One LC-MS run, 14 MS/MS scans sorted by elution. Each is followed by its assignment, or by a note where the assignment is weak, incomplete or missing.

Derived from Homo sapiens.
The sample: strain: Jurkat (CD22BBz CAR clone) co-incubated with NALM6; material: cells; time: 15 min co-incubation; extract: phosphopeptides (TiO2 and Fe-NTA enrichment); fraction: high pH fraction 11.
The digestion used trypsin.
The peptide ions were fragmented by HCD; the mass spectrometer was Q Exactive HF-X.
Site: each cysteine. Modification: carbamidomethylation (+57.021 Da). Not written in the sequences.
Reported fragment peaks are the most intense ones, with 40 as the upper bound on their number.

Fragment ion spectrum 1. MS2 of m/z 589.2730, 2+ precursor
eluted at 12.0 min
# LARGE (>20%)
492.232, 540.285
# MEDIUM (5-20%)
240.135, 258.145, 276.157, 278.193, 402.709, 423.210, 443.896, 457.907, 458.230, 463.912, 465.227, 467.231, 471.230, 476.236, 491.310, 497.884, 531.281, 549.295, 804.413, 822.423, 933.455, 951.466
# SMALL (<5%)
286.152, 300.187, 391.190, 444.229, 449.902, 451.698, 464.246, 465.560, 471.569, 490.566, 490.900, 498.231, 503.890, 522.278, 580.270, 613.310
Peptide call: REHS(+79.97)PSKEK
ID confidence: fairly high, 95%
Other contenders: nothing close
Modified residues: phosphorylation on S4
Intensity explained: 52%
Protein: Pre-mRNA-splicing factor 38B (PRPF38B, Q5VTL8)
Taxon: Homo sapiens
Identified fragments: y2-H2O at 258.15, y2 at 276.16, b2 at 286.15, b7-H3PO4 2+ at 402.71, b3 at 423.21, b7 2+ at 451.70, b8-H3PO4 2+ at 467.23, b4-H3PO4 at 492.23, precursor-H3PO4 2+ at 540.29, precursor-H2O 2+ at 580.27, b7-H3PO4 at 804.41, b8-H3PO4 at 933.46

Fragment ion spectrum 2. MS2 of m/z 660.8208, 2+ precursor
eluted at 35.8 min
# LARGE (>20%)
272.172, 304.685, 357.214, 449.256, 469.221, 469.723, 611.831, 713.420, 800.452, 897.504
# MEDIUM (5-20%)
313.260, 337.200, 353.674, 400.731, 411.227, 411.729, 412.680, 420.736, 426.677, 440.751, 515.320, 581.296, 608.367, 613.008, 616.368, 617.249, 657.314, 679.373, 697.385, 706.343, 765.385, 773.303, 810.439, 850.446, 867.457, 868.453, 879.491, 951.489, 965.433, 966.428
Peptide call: VLDTADPRT(+79.97)PR
ID confidence: fairly high, 90%
Other contenders: nothing close
Modified residues: phosphorylation on T9
Intensity explained: 21%
Protein: Centromere protein T (CENPT, Q96BT3)
Taxon: Homo sapiens
Identified fragments: y2 at 272.17, y5-H3PO4 2+ at 304.69, y5 2+ at 353.67, b4-H2O at 411.23, y5-H3PO4 at 608.37, precursor-H3PO4 2+ at 611.83, y5 at 706.34, b8-H2O at 850.45, b8 at 868.45, b9-H3PO4 at 951.49

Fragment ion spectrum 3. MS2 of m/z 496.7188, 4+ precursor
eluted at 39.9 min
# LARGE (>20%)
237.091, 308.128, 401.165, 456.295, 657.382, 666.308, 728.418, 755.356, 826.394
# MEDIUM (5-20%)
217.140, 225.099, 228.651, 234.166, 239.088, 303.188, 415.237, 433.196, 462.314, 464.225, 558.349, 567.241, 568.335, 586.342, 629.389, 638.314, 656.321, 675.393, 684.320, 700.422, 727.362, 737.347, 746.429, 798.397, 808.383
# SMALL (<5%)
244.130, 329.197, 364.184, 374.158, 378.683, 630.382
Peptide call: SHHAPM(+15.99)S(+79.97)PGSSGGGGQPLAR
ID confidence: low, 45%
Other contenders: SHHAPM(+15.99)SPGS(+79.97)SGGGGQPLAR (very low, 5%); SHHAPM(+15.99)SPGSS(+79.97)GGGGQPLAR (very low, 5%)
The site of the modification is ambiguous.
Identified fragments for the first candidate: b2 at 225.10, y4 2+ at 228.65, b4 at 433.20, y4 at 456.30

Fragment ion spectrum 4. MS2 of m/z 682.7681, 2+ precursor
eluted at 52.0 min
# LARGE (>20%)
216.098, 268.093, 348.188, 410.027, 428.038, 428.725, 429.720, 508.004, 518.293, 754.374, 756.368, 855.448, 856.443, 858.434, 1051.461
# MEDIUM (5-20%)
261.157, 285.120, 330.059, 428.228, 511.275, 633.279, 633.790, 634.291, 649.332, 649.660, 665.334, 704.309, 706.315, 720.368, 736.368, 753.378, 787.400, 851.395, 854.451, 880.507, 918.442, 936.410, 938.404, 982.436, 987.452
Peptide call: SQS(+79.97)MDAM(+15.99)GLSNK
ID confidence: fairly high, 95%
Other contenders: nothing close
Modified residues: phosphorylation on S3 and oxidation on M7
Intensity explained: 22%
Protein: Rap1 GTPase-activating protein 1 (RAP1GAP, P47736)
Taxon: Homo sapiens
Identified fragments: b2 at 216.10, y2 at 261.16, b3-H3PO4 at 285.12, y3 at 348.19, y5 at 518.29, y6 at 665.33, y7 at 736.37, y8-CH4SO at 787.40, y8 at 851.40, y9-CH4SO at 918.44, y9 at 982.44, y10-H3PO4 at 1051.46

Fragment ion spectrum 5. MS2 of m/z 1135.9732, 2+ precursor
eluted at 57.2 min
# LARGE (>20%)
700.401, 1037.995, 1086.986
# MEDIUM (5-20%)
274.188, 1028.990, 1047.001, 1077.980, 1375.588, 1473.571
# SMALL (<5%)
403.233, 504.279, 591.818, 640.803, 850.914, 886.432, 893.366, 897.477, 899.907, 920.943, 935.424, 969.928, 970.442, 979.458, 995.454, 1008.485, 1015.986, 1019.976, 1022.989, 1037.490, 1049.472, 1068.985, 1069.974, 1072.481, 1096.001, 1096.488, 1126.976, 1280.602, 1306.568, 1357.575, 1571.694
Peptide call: SFS(+79.97)ASQSTDREGAS(+79.97)PVTEVR
ID confidence: fairly high, 85%
Other contenders: S(+79.97)FSASQSTDREGAS(+79.97)PVTEVR (very low, 10%)
The site of the modification is ambiguous.
Modified residues: phosphorylation on S3 and phosphorylation on S14
Intensity explained: 43%
Protein: Zinc finger and BTB domain-containing protein 21 (ZBTB21, Q9ULJ3)
Taxon: Homo sapiens
Identified fragments for the first candidate: y2 at 274.19, y3 at 403.23, y4 at 504.28, y11-H3PO4 2+ at 591.82, y11 2+ at 640.80, y6 at 700.40, y16-H3PO4 2+ at 850.91, y17-H3PO4 2+ at 886.43, b9-H3PO4 at 893.37, y9-H3PO4 at 897.48, y16 2+ at 899.91, y17 2+ at 935.42, y18-H3PO4 2+ at 969.93, y9 at 995.45, b10-H3PO4 at 1049.47, precursor-H3PO4 2+ at 1086.99, precursor-H2O 2+ at 1126.98, y11 at 1280.60, b13-H3PO4 at 1306.57, b14-H3PO4 at 1473.57

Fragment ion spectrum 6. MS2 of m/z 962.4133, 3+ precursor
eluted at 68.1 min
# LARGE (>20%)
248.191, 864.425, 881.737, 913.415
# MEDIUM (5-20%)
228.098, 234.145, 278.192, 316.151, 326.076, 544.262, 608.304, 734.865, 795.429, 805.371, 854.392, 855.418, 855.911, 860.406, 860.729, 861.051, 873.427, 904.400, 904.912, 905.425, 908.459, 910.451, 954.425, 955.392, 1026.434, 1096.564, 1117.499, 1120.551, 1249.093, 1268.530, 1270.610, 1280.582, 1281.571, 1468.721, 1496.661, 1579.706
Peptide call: SGT(+79.97)PTQDEM(+15.99)MDKPTSSSVDTM(+15.99)SLLSK
ID confidence: very low, 35%
Other contenders: S(+79.97)GTPTQDEMM(+15.99)DKPTSSSVDTM(+15.99)SLLSK (very low, 30%); S(+79.97)GTPTQDEM(+15.99)MDKPTSSSVDTM(+15.99)SLLSK (very low, 30%)
The site of the modification is ambiguous.
Protein: Regulation of nuclear pre-mRNA domain-containing protein 2 (RPRD2, Q5VT52)
Taxon: Homo sapiens
Identified fragments for the first candidate: b3-H3PO4 at 228.10, y2 at 234.15, internal-VDT at 316.15, b3 at 326.08, y14 2+ at 734.87, y7 at 795.43, y8 at 910.45, y10 at 1096.56, y20 2+ at 1117.50, y12 at 1270.61, y23 2+ at 1280.58, y14 at 1468.72

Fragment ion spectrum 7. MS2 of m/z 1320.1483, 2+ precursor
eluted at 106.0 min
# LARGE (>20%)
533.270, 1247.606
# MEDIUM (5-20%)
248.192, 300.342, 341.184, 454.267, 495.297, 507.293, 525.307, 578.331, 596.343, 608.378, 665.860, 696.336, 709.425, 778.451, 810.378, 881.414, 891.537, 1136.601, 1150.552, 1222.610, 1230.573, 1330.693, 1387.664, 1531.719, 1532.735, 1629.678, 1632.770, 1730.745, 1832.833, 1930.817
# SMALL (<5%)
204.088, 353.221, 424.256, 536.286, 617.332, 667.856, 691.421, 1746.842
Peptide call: TPAALAALSLTGSGT(+79.97)PPTAANYPSSSR
ID confidence: medium, 80%
Other contenders: TPAALAALSLTGS(+79.97)GTPPTAANYPSSSR (very low, 15%)
The site of the modification is ambiguous.
Protein: Serine/arginine repetitive matrix protein 2 (SRRM2, Q9UQ35)
Taxon: Homo sapiens
Identified fragments for the first candidate: b4 at 341.18, internal-PAAL at 353.22, internal-PAALA at 424.26, b5 at 454.27, internal-PAALAA at 495.30, b6-H2O at 507.29, b6 at 525.31, y5 at 533.27, b7-H2O at 578.33, b7 at 596.34, b8-H2O at 691.42, y6 at 696.34, b8 at 709.43, b9-H2O at 778.45, y7 at 810.38, y8 at 881.41, b10-H2O at 891.54, y11 at 1150.55, y12-NH3 at 1230.57, y12 at 1247.61, y14-H3PO4 at 1387.66, y16-H3PO4 at 1531.72, y16-H3PO4 isotope at 1532.74, y17-H3PO4 at 1632.77, y17 at 1730.75

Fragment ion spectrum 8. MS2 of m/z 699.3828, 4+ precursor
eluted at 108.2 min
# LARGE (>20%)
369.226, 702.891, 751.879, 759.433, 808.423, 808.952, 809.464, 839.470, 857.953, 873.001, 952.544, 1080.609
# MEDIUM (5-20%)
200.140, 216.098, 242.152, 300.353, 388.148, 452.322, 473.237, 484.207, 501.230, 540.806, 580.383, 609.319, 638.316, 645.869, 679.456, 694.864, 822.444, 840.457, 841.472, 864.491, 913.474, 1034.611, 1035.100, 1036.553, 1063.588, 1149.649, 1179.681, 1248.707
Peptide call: GDTNIKPILQVINIRPITTGNS(+79.97)PPR
ID confidence: fairly high, 95%
Other contenders: nothing close
Modified residues: phosphorylation on S22
Intensity explained: 72%
Protein: Replication protein A 70 kDa DNA-binding subunit (RPA1, P27694)
Taxon: Homo sapiens
Identified fragments: internal-TN at 216.10, internal-LQ at 242.15, y3 at 369.23, b4 at 388.15, internal-IKPI at 452.32, a5 at 473.24, b5-NH3 at 484.21, b5 at 501.23, b10 2+ at 540.81, y6-H3PO4 at 609.32, y11 2+ at 638.32, y12-H3PO4 2+ at 645.87, y12 2+ at 694.86, y13-H3PO4 2+ at 702.89, y13 2+ at 751.88, y14-H3PO4 2+ at 759.43, y14 2+ at 808.42, b8-NH3 at 822.44, b8 at 839.47, y15 2+ at 857.95, y16-H3PO4 2+ at 873.00, y16-NH3 2+ at 913.47, b9 at 952.54, y19-H3PO4 2+ at 1034.61, b10-NH3 at 1063.59, b10 at 1080.61, b11 at 1179.68

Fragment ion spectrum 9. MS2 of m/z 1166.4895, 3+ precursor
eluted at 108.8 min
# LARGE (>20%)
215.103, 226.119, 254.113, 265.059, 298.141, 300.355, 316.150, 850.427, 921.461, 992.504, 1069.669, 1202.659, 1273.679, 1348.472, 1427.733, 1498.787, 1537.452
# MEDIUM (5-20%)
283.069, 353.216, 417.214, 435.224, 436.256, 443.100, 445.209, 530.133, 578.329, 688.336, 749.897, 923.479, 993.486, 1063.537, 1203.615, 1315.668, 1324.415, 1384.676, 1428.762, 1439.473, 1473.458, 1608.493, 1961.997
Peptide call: VDTFPQPLAAPQCHTLLAPEM(+15.99)EDNEM(+15.99)SCS(+79.97)P
ID confidence: fairly high, 85%
Other contenders: nothing close
Modified residues: oxidation on M21, oxidation on M26 and phosphorylation on S29
Intensity explained: 36%
Protein: tRNA (cytidine(32)/guanosine(34)-2'-O)-methyltransferase (FTSJ1, Q9UET6)
Taxon: Homo sapiens
Identified fragments: b2 at 215.10, y2-H2O at 265.06, y2 at 283.07, b3-H2O at 298.14, b3 at 316.15, internal-PLAA at 353.22, internal-PQPL at 436.26, y3 at 443.10, b4-H2O at 445.21, y4 at 530.13, internal-PQPLAA at 578.33, b6 at 688.34, y12-H3PO4 at 1439.47, y12-CH4SO at 1473.46, y12 at 1537.45, y13 at 1608.49

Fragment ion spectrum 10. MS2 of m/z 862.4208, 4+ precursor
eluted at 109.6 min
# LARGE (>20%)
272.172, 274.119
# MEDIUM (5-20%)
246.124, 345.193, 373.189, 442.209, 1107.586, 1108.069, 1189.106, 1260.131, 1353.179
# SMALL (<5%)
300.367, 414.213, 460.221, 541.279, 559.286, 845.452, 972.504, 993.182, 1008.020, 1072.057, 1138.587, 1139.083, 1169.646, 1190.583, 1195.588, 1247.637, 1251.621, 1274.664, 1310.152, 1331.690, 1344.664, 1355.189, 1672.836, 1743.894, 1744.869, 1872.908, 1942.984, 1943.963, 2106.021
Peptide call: GS(+79.97)FVSVENGLYAQAGERPPHTGPGLTLFPDPR
ID confidence: medium, 75%
Other contenders: GSFVS(+79.97)VENGLYAQAGERPPHTGPGLTLFPDPR (very low, 15%)
The site of the modification is ambiguous.
Protein: Transmembrane protein PVRIG (PVRIG, Q6DKI7)
Taxon: Homo sapiens
Identified fragments for the first candidate: y2 at 272.17, b3-H3PO4 at 274.12, b4-H3PO4 at 373.19, internal-AGER at 414.21, b5-H3PO4 at 460.22, b6-H3PO4 at 559.29, y7 at 845.45, y18 2+ at 972.50, y19 2+ at 1008.02, y20 2+ at 1072.06, y21 2+ at 1107.59, y11 at 1169.65, y22 2+ at 1189.11

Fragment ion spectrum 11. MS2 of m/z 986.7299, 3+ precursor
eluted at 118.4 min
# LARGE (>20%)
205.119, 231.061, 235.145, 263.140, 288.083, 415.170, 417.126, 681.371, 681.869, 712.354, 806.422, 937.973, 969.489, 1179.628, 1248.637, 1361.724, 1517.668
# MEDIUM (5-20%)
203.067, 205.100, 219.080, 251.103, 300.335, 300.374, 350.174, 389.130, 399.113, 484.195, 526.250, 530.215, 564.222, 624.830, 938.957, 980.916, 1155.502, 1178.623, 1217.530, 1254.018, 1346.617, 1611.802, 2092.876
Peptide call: DDGELGGNFLHSFQNDNYS(+79.97)PSM(+15.99)TMSV
ID confidence: medium, 70%
Other contenders: DDGELGGNFLHSFQNDNYSPS(+79.97)M(+15.99)TMSV (very low, 10%)
The site of the modification is ambiguous.
Protein: Single-stranded DNA-binding protein 3 (SSBP3, Q9BWW4)
Taxon: Homo sapiens
Identified fragments for the first candidate: a2 at 203.07, y2 at 205.12, b2 at 231.06, b3 at 288.08, a4 at 389.13, b4-H2O at 399.11, b4 at 417.13, b5 at 530.22, b11 at 1155.50, b14 at 1517.67, b19-H3PO4 at 2092.88

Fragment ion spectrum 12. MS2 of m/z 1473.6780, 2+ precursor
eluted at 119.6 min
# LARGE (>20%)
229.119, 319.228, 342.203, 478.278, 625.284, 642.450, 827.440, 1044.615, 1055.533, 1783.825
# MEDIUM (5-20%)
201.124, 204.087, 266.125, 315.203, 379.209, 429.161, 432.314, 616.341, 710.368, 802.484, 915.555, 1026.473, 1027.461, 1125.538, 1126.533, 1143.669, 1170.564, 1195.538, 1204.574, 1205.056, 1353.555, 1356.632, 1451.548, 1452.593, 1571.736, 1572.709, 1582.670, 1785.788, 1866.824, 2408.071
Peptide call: DILVPSEDLT(+79.97)PDSQWDPMPGGPGSLSR
ID confidence: low, 45%
Other contenders: DILVPS(+79.97)EDLTPDSQWDPMPGGPGSLSR (low, 40%)
The site of the modification is ambiguous.
Protein: Amyloid-beta A4 precursor protein-binding family A member 3 (APBA3, O96018)
Taxon: Homo sapiens
Identified fragments for the first candidate: a2 at 201.12, b2 at 229.12, b3 at 342.20, internal-PSED at 429.16, y6 at 616.34, y9 at 827.44, y11 at 1055.53, y12 at 1170.56, y13 at 1356.63, y15 at 1571.74, b14-H2O at 1572.71, y17 at 1783.83, y23-H3PO4 at 2408.07

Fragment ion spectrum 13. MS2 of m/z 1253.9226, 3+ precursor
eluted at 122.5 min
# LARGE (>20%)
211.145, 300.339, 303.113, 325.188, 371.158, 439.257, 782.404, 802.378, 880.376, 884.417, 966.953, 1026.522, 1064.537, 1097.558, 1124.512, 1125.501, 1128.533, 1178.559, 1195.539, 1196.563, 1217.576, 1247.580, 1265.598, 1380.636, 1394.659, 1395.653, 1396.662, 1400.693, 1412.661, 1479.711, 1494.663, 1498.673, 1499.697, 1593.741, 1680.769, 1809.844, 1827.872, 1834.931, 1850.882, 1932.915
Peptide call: AACLPPGDHNALYVNSFPLLDPSDAPFPSLDS(+79.97)PGK
ID confidence: fairly high, 85%
Other contenders: nothing close
Modified residues: phosphorylation on S32
Intensity explained: 70%
Protein: TRAF family member-associated NF-kappa-B activator (TANK, Q92844)
Taxon: Homo sapiens
Identified fragments: internal-LP at 211.15, b3 at 303.11, internal-PSDA at 371.16, internal-PLLD at 439.26, y8-H3PO4 at 782.40, y8 at 880.38, y18 2+ at 966.95, y10-H3PO4 at 1026.52, y11-H3PO4 at 1097.56, y10 at 1124.51, y11 at 1195.54, b12 at 1217.58, b13 at 1380.64, y14-H3PO4 at 1396.66, y26-NH3 2+ at 1412.66, b14 at 1479.71, y14 at 1494.66, b15 at 1593.74, b16 at 1680.77, b17-H2O at 1809.84, b17 at 1827.87, y18-H3PO4 at 1834.93, y18 at 1932.92

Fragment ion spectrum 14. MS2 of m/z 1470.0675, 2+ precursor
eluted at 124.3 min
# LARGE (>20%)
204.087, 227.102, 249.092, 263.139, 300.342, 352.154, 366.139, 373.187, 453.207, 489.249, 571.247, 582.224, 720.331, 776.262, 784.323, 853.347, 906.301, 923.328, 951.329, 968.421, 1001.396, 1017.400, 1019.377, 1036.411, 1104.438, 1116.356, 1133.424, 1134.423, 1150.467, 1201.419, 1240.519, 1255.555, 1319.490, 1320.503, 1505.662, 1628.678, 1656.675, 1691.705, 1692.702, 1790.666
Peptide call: DDGEMGGNFLNPFQSESYS(+79.97)PSM(+15.99)TM(+15.99)SV
ID confidence: fairly high, 90%
Other contenders: nothing close
Modified residues: phosphorylation on S19, oxidation on M22 and oxidation on M24
Intensity explained: 57%
Protein: Single-stranded DNA-binding protein 2 (SSBP2, P81877)
Taxon: Homo sapiens
Identified fragments: internal-M(+15.99)T at 249.09, y3 at 352.15, y4 at 453.21, internal-NFLN at 489.25, y5-H2O at 582.22, y7-CH4SO at 720.33, b8 at 776.26, y7 at 784.32, y8-H3PO4 at 853.35, b9-NH3 at 906.30, b9 at 923.33, y8 at 951.33, b10-NH3 at 1019.38, b10 at 1036.41, b11-NH3 at 1133.42, b11-NH3 isotope at 1134.42, b11 at 1150.47, y10 at 1201.42, y15-H3PO4 at 1691.71, y15-H3PO4 isotope at 1692.70